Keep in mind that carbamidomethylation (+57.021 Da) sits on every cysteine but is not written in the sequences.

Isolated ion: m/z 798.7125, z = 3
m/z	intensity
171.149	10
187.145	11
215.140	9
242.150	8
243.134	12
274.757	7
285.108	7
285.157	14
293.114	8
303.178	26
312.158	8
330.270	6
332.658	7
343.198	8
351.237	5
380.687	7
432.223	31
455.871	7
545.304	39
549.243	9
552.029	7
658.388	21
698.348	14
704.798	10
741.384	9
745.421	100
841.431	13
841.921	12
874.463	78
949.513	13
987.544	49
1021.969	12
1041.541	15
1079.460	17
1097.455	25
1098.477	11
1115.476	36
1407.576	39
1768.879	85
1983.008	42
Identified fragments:
m/z 303.178: y(2)
m/z 432.223: y(3)
m/z 545.304: y(4)
m/z 658.388: y(5)
m/z 745.421: y(6)
m/z 874.463: y(7)
m/z 987.544: y(8)
m/z 285.157: b(3)
m/z 1115.476: b(10)
m/z 1407.576: b(12)
m/z 1097.455: b(10)-H2O
m/z 215.140: int(EL-CO)
m/z 243.134: int(EL)
m/z 293.114: int(YE)
First choice: NAVENHFDTSYELESLLEQR
Conf.: 90%
Elemental formula: C103H156N28O38
Calculated mass: 2393.1135 Da
Bonds covered: 9 of 19
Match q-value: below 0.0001
Observed mass: 2393.116 Da

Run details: The sample analysed here came from Salmonella enterica subsp. enterica serovar Typhimurium str. 14028S. The study examines how Salmonella Typhimurium adapts its proteome to growth outside the host, combining nutrient-rich (LB) or minimal (PCN) medium with growth temperatures from 8 °C to 37 °C. Whole-cell lysates of wild-type cultures at late-log phase were analysed by label-free quantification, with three biological replicates per condition. Each lower temperature was compared with 37 °C in the same medium. Sample conditions: strain: 14028s (NCTC 12023); genotype: wild type; material: whole cell lysate; treatment: growth temperature 20 °C; medium: LB medium. The protein sample was treated with trypsin for digestion. What were the spectra measured on? Q Exactive.